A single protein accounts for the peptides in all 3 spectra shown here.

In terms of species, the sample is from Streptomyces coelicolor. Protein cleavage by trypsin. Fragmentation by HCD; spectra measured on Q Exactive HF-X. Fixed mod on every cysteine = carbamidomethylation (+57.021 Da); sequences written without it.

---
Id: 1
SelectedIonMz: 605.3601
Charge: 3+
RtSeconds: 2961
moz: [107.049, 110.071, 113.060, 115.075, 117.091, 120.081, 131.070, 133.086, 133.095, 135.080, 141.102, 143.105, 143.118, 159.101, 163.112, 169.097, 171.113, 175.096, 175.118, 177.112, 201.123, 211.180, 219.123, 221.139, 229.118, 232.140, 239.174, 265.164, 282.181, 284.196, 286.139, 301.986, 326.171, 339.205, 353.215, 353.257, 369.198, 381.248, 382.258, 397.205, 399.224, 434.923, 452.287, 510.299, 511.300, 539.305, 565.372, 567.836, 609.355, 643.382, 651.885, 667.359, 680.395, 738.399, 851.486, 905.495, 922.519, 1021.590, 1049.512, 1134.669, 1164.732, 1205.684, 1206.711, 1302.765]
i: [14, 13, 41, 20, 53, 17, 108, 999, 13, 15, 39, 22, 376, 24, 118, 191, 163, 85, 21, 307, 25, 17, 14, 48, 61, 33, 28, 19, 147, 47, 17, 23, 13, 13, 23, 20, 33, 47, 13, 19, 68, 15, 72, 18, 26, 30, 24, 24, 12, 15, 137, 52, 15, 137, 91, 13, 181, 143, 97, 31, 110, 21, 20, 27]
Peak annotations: 110.071 = immonium H | 143.118 = a(2) | 171.113 = b(2) | 175.118 = y(1) | 232.140 = y(2) | 282.181 = IPA internal | 284.196 = b(3) | 326.171 = DIP internal | 369.198 = y(3) | 381.248 = PAIV internal | 397.205 = DIPA internal | 399.224 = b(4) | 452.287 = PAIVA internal | 511.300 = y(9)++ | 539.305 = y(4) | 565.372 = PAIVAI internal | 567.836 = y(10)++ | 609.355 = b(6) | 651.885 = y(12)++ | 667.359 = y(5) | 680.395 = b(7) | 738.399 = y(6) | 851.486 = y(7) | 905.495 = y(8)-NH3 | 922.519 = y(8) | 1021.590 = y(9) | 1134.669 = y(10) | 1302.765 = y(12)
Proposed peptide: GILDIPAIVAIAQK[+42.0106]HGR
Probability: 0.99

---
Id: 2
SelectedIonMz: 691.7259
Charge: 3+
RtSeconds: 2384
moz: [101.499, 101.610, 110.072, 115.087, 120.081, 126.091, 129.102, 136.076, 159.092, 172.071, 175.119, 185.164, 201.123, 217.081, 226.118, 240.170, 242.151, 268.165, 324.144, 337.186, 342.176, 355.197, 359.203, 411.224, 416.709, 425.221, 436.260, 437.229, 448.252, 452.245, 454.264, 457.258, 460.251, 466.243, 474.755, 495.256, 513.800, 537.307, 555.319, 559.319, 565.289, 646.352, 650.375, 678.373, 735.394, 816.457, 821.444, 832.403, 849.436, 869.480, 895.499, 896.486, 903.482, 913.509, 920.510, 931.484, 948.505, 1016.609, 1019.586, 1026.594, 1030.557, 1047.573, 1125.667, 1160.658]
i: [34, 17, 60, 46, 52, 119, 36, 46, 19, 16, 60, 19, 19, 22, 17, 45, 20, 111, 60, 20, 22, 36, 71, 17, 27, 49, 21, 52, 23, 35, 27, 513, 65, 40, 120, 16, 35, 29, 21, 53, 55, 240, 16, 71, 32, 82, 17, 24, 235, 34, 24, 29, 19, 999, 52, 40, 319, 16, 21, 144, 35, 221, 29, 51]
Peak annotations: 110.072 = immonium H | 126.091 = immonium K(ac)-NH3 | 159.092 = immonium W | 172.071 = GN internal | 175.119 = y(1) | 201.123 = VT internal | 240.170 = PK[+42.0106]-CO internal | 242.151 = LQ internal | 268.165 = PK[+42.0106] internal | 324.144 = b(2) | 337.186 = PK[+42.0106]S-H2O internal | 342.176 = y(3)-NH3 | 355.197 = PK[+42.0106]S internal | 359.203 = y(3) | 416.709 = b(7)-NH3++ | 425.221 = b(7)++ | 437.229 = b(3) | 448.252 = y(8)-H2O++ | 454.264 = PK[+42.0106]SV internal | 457.258 = y(8)++ | 460.251 = y(4) | 466.243 = b(8)-NH3++ | 474.755 = b(8)++ | 513.800 = y(9)++ | 559.319 = y(5) | 565.289 = b(4) | 646.352 = y(6) | 650.375 = a(5) | 678.373 = b(5) | 735.394 = b(6) | 816.457 = y(7) | 821.444 = a(7) | 832.403 = b(7)-NH3 | 849.436 = b(7) | 895.499 = y(8)-H2O | 896.486 = y(8)-NH3 | 913.509 = y(8) | 920.510 = a(8) | 931.484 = b(8)-NH3 | 948.505 = b(8) | 1026.594 = y(9) | 1047.573 = b(9) | 1125.667 = y(10) | 1160.658 = b(10)
Proposed peptide: WHLQLGNVVIPK[+42.0106]SVTPSR
Probability: 0.99

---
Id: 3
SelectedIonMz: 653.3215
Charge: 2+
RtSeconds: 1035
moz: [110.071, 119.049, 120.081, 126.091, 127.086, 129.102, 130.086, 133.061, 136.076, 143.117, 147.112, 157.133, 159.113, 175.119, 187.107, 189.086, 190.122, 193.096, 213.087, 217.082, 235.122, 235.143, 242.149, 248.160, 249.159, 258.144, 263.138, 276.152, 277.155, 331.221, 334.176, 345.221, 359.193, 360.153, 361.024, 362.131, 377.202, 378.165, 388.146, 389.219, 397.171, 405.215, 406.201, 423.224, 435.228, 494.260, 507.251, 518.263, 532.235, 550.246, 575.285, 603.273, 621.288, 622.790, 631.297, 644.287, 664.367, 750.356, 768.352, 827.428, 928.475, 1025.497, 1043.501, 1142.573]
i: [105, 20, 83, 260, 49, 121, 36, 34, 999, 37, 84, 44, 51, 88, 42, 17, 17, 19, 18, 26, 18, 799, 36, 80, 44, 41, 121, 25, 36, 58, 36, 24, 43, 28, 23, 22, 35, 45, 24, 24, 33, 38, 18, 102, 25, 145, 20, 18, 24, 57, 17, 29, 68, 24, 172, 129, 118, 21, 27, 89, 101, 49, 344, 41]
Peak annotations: 120.081 = immonium F | 126.091 = immonium K(ac)-NH3 | 129.102 = y(1)-H2O | 130.086 = y(1)-NH3 | 136.076 = immonium Y | 143.117 = immonium K(ac) | 147.112 = y(1) | 189.086 = DT-CO internal | 217.082 = DT internal | 235.143 = a(2) | 242.149 = K[+42.0106]A internal | 258.144 = y(2)-H2O | 263.138 = b(2) | 276.152 = y(2) | 334.176 = YK[+42.0106] internal | 360.153 = b(3)-H2O | 378.165 = b(3) | 389.219 = K[+42.0106]AF internal | 405.215 = y(3)-H2O | 406.201 = y(3)-NH3 | 423.224 = y(3) | 494.260 = y(4) | 518.263 = K[+42.0106]AFE internal | 550.246 = DTYK[+42.0106] internal | 664.367 = y(5) | 827.428 = y(6) | 928.475 = y(7) | 1025.497 = y(8)-H2O | 1043.501 = y(8) | 1142.573 = y(9)
Proposed peptide: YVDTYK[+42.0106]AFEK
Probability: 0.99

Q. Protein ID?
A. Oxidoreductase (SCO6551, Q9ZBW7).

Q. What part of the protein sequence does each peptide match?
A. YVDTYKAFEK (119-128), GILDIPAIVAIAQKHGR (197-213), WHLQLGNVVIPKSVTPSR (222-239).

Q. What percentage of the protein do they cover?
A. 16% coverage, from 45 of 277 residues.